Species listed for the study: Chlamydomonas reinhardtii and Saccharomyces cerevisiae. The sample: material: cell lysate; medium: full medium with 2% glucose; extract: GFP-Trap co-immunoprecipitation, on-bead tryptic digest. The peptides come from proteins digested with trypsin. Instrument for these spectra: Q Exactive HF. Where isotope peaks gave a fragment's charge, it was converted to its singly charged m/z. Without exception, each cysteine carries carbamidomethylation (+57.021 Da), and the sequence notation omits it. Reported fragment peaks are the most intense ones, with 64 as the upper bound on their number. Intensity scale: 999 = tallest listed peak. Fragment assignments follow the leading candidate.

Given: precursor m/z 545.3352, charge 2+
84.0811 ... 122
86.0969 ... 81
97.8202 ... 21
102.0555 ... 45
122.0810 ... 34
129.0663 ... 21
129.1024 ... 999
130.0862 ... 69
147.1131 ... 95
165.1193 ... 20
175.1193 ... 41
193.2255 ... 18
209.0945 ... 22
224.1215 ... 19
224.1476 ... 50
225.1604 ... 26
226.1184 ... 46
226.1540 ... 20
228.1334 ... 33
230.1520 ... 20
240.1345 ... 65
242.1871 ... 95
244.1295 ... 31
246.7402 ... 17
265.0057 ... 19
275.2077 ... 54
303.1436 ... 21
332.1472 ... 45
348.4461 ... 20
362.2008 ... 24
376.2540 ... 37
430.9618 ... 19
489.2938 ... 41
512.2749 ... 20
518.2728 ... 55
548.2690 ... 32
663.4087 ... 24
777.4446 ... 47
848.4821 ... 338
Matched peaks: y1 +K 147.1131; y2 +K 275.2077; y3 +T 376.2540; y6 +SSI 663.4087; y7 +N 777.4446; y8 +A 848.4821; b2 +LK 242.1871; y1-H2O 129.1024; y1-NH3 130.0862; b2-NH3 225.1604; imm(K-NH3) 84.0811; imm(L/I) 86.0969
Match: LKANSSITKK (prob. 99%)
Mods: none
Protein match: Ribosome-associated complex subunit SSZ1 (SSZ1, P38788)
Residues: 262-271
Organism: Saccharomyces cerevisiae